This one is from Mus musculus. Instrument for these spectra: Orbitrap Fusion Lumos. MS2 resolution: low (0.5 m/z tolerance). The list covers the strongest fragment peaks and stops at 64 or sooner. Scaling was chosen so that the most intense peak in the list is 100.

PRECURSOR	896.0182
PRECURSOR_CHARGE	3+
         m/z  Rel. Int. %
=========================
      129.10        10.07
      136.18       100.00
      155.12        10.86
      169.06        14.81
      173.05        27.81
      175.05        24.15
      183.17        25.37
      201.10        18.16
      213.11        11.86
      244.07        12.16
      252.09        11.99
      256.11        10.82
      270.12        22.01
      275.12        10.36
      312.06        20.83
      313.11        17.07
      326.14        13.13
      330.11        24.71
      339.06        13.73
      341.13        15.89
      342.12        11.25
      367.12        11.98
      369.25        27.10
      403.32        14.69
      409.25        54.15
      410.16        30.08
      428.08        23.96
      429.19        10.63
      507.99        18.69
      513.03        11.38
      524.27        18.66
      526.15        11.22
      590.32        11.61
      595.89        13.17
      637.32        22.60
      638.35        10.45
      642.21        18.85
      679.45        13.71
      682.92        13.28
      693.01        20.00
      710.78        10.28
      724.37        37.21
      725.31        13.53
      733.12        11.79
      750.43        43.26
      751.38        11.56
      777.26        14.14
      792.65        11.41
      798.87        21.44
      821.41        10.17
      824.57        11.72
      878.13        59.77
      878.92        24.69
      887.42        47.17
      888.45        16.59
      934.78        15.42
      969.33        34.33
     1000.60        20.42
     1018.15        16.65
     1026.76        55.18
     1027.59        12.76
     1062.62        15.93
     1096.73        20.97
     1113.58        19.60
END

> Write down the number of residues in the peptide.
Length: 22 residues.

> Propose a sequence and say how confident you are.
AES[Phospho]ADS[Phospho]LGS[Phospho]EDRDLLYSIDAYR
Confidence: 99%

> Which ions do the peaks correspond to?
[(136.18, "imm(Y)"), (878.13, "y15-98^2+"), (409.25, "y3"), (887.42, "y7"), (750.43, "y12^2+"), (724.37, "y6"), (173.05, "a2"), (175.05, "y1"), (637.32, "y5"), (270.12, "b3-98"), (1000.60, "y8"), (693.01, "y11^2+"), (1113.58, "y9"), (524.27, "y4"), (201.10, "b2"), (1018.15, "y17-98^2+"), (888.45, "y7 13C"), (341.13, "b4-98"), (725.31, "y6 13C"), (526.15, "a5"), (638.35, "y5 13C")]

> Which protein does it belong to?
Anillin (Anln, Q8K298), residues 651 to 672.